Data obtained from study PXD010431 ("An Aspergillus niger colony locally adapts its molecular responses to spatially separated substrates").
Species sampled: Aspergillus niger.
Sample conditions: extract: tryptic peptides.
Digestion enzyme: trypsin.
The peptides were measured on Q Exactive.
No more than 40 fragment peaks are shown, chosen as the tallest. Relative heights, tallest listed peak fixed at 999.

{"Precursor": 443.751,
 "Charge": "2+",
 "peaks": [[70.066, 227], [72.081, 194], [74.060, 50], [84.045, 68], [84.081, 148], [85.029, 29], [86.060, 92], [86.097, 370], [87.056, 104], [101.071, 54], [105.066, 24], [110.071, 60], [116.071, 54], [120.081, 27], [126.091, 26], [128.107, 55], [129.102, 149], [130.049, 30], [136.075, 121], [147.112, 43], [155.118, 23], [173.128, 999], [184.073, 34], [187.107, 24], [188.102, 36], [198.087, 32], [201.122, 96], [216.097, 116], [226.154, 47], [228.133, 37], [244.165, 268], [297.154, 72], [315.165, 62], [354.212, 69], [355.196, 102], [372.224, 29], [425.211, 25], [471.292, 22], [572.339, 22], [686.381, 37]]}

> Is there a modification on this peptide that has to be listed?
No, there is none to report.

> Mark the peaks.
147.112  y1 +K
244.165  y2 +P
372.224  y3 +Q
471.292  y4 +V
572.339  y5 +T
686.381  y6 +N
201.122  b2 +SI
315.165  b3 +N
129.102  y1-H2O
226.154  y2-H2O
354.212  y3-H2O
355.196  y3-NH3
297.154  b3-H2O
173.128  a2
188.102  internal-NT-CO
198.087  internal-NT-H2O
216.097  internal-NT
228.133  internal-IN
70.066  imm P
72.081  imm V
74.060  imm T
84.045  imm Q-NH3
84.081  imm K-NH3
86.097  imm L/I
87.056  imm N
101.071  imm Q

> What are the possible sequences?
SINTVQPK
Confidence: very high, 99%
Next best: none

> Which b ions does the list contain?
b2 and b3.

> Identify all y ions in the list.
y1, y2, y3, y4, y5 and y6.

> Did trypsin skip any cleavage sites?
None were missed.

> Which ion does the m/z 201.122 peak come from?
Peak at m/z 201.122, assigned b2: the first 2 residues (SI), charge 1+.